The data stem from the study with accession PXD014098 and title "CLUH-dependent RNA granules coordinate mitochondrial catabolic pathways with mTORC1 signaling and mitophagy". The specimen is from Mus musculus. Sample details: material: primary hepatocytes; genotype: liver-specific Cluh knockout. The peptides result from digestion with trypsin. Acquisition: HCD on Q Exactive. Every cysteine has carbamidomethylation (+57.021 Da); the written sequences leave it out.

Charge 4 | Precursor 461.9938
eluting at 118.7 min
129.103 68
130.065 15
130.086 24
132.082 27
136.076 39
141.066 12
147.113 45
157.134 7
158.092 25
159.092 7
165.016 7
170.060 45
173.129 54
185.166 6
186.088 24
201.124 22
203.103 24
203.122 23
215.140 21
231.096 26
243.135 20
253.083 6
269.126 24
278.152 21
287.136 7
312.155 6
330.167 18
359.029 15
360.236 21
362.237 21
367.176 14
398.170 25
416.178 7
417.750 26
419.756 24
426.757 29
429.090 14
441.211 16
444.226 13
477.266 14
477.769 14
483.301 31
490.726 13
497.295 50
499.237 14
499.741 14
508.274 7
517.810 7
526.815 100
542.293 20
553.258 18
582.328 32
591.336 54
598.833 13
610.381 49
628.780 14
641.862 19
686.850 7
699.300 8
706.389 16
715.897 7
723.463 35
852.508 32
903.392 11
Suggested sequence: NATEFTESLELLHRGK
Estimated probability: 99%
Modified residues: none
Elemental formula: C80H129N23O27
Monoisotopic mass: 1843.9428 Da
Bonds covered: 13 of 15
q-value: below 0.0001
Species: Mus musculus
Precursor neutral mass: 1843.946 Da
Order not fixed by the main ion series: N1-A2, R14-G15
What each peak is: 129.103 [y1-H2O]; 130.086 [y1-NH3]; 147.113 [y1]; 158.092 [a2]; 173.129 [int(SL-CO)]; 186.088 [b2]; 201.124 [int(SL)]; 203.103 [int(TE-CO)]; 215.140 [int(LE-CO)]; 231.096 [int(TE)]; 243.135 [int(LE)]; 269.126 [b3-H2O]; 287.136 [b3]; 312.155 [int(ESL-H2O)]; 330.167 [int(ESL)]; 360.236 [y3]; 362.237 [y6++]; 398.170 [b4-H2O]; 416.178 [b4]; 417.750 [y7-H2O++]; 426.757 [y7++]; 477.266 [y12+++]; 483.301 [y8++]; 497.295 [y4]; 517.810 [y9-H2O++]; 526.815 [y9++]; 582.328 [y10-H2O++]; 591.336 [y10++]; 610.381 [y5]; 641.862 [y11++]; 706.389 [y12-H2O++]; 723.463 [y6]; 852.508 [y7]